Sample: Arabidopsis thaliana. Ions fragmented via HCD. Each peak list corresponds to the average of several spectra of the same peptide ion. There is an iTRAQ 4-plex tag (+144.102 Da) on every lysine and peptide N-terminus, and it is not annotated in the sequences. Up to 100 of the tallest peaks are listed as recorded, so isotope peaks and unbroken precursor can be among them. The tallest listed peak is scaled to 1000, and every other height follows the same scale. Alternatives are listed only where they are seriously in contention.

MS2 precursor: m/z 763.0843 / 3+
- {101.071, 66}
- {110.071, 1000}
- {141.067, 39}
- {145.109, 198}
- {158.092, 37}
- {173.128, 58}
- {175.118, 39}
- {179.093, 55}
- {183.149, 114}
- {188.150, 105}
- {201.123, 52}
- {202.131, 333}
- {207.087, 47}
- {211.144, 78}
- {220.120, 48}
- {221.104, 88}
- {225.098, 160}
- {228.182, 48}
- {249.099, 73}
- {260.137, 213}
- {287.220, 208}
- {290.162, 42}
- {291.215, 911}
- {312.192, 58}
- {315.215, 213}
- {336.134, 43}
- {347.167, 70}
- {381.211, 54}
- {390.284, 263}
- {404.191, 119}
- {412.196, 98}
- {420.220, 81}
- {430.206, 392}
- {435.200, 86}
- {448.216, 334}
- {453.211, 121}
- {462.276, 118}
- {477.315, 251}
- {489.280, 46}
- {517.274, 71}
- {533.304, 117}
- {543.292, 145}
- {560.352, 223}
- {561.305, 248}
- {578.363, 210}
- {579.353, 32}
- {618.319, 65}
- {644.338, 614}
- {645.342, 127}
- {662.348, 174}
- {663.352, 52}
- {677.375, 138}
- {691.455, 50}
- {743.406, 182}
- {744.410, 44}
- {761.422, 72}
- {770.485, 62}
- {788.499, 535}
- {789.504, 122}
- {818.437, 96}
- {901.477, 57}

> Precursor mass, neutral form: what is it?
2286.231 Da, where the mass equals 3 times (m/z − 1.00728).

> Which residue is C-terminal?
Lysine (K).

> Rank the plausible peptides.
DSTITVGTQHSLDPLTSVK - 0.99

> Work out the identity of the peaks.
y1+ 291.22
y2+ 390.28
y3+ 477.32
y4+ 578.36
y6+ 788.50
b1+ 260.14
b2+ 347.17
b3+ 448.22
b4+ 561.31
b5+ 662.35
b6+ 761.42
b7+ 818.44
y4-H2O+ 560.35
y6-H2O+ 770.49
b3-H2O+ 430.21
b4-H2O+ 543.29
b5-H2O+ 644.34
b6-H2O+ 743.41
b8-H2O+ 901.48
a3+ 420.22
a4+ 533.30
int TV-CO 173.13
int PL-CO 183.15
int TV 201.12
int HS-H2O 207.09
int PL 211.14
int HS 225.10
int PLT 312.19
int HSLD 453.21
Q immonium 101.07
H immonium 110.07
intact tag 145.11
b5-H2O+ isotope 645.34
b5+ isotope 663.35
b6-H2O+ isotope 744.41
y6+ isotope 789.50

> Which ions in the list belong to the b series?
b1, b2, b3, b4, b5, b6 and b7.

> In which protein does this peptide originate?
Mitochondrial outer membrane protein porin 1 (VDAC1, Q9SRH5), residues 210 to 228.

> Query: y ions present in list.
y1, y2, y3, y4 and y6.